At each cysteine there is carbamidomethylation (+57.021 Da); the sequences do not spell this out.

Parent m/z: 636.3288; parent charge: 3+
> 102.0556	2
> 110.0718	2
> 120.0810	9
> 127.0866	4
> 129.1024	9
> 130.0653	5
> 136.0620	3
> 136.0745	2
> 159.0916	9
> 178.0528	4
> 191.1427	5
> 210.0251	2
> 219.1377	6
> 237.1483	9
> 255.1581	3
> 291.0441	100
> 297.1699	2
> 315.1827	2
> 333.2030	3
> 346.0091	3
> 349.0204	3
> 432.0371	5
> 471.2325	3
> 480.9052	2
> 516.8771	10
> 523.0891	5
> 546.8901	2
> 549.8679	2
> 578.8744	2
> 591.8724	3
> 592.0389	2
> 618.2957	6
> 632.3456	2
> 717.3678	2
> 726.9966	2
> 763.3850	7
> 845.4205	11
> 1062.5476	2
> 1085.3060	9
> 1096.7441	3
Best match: RAQDFVQWLMNTKRN (0.90)
Calculated mass: 1905.9632 Da; Error: +0.7 ppm; Share of listed intensity explained: 19%; Backbone bonds with an ion: 6 of 14; Protein: Pro-glucagon (Gcg, P55095); Location: 70-84; Organism: Mus musculus
Identified fragments: {"b7": 845.4205, "F immonium": 120.0810, "W immonium": 159.0916, "y6": 763.3850, "b5": 618.2957, "b4": 471.2325, "b6": 717.3678, "y5": 632.3456, "y8": 1062.5476}

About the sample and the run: Sampled organism(s): Mus musculus. Peptidomics of mouse enteroendocrine cells (FACS-purified NeuroD1/YFP-positive cells), gastrointestinal tissue and primary intestinal culture supernatants to identify novel gut-derived peptides. Designs include regional comparison along the gut, basal versus forskolin/IBMX/glucose-stimulated secretion, and lean versus high fat diet-fed mice. Selected candidate peptides were then tested in vivo for effects on glucose tolerance. The samples were not digested with a protease. Measured on Q Exactive.